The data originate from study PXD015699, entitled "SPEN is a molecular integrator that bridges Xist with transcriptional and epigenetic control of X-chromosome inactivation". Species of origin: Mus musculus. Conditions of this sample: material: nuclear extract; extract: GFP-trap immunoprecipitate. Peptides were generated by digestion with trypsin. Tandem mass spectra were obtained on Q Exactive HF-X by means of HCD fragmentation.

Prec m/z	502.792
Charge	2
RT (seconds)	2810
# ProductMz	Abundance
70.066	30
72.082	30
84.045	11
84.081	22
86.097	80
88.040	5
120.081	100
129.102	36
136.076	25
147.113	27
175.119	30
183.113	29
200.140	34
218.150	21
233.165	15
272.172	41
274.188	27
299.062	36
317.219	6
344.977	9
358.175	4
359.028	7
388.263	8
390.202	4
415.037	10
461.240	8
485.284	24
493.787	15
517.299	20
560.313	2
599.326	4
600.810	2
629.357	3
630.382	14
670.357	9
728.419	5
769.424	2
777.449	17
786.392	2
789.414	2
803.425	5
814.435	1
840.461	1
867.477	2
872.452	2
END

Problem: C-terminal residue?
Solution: K, that is, lysine.

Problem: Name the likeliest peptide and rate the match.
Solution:
1. QVFIEAVAK	99%

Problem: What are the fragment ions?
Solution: {"y1": 147.113, "y2": 218.150, "y3": 317.219, "y5": 517.299, "y6": 630.382, "y7": 777.449, "y1-H2O": 129.102, "b3-NH3": 358.175, "b5-H2O": 599.326, "b6-H2O": 670.357, "b7-H2O": 769.424, "b8-H2O": 840.461, "a2": 200.140, "p-H2O 2+": 493.787, "internal FIE": 390.202, "internal FIEA": 461.240, "V immonium": 72.082, "E-H2O immonium": 84.045, "K-NH3 immonium": 84.081, "L/I immonium": 86.097, "F immonium": 120.081}

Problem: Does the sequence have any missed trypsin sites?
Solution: None.

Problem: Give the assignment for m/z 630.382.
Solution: The peak at m/z 630.382 is the ion y6, which here means the last 6 residues (IEAVAK), charge 1+.

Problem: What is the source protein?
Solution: DNA topoisomerase 3-alpha (Top3a, O70157), residues 615 to 623.

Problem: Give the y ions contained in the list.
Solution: y1, y2, y3, y5, y6 and y7.